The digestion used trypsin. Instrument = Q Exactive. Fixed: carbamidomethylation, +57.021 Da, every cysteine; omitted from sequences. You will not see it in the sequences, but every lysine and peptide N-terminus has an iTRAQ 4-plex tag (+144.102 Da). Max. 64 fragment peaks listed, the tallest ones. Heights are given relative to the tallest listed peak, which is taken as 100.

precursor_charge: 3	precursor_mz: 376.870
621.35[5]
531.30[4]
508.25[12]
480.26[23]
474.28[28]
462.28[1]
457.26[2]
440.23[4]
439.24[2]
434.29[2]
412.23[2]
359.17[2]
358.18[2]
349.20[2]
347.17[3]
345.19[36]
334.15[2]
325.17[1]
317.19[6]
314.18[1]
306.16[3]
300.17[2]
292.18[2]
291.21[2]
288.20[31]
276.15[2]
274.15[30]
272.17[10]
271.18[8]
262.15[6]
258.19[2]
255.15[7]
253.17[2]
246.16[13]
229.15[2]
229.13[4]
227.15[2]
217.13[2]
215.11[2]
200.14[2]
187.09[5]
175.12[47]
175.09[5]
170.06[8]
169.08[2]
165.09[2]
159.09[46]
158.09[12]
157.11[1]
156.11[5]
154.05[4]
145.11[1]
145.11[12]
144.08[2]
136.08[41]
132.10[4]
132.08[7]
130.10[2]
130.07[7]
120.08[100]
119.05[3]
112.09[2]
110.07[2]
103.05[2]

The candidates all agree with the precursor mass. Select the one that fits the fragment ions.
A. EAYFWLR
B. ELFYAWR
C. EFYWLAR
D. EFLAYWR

EAYFWLR, candidate A. Matched b and y ions: 7 for A, 2 for B, 3 for C and 2 for D.

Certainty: confident, 98%
Annotated peaks:
112.09  imm. R-NH3
120.08  imm. F
136.08  imm. Y
145.11  cleaved tag
157.11  y(1)-H2O
158.09  y(1)-NH3
159.09  imm. W
175.12  y(1)
229.13  y(3)-NH3 2+
246.16  a(1)
271.18  y(2)-NH3
272.17  WL-CO internal
274.15  b(1)
288.20  y(2)
300.17  WL internal
306.16  FW-CO internal
317.19  a(2)
334.15  FW internal
345.19  b(2)
457.26  y(3)-NH3
474.28  y(3)
480.26  a(3)
508.25  b(3)
621.35  y(4)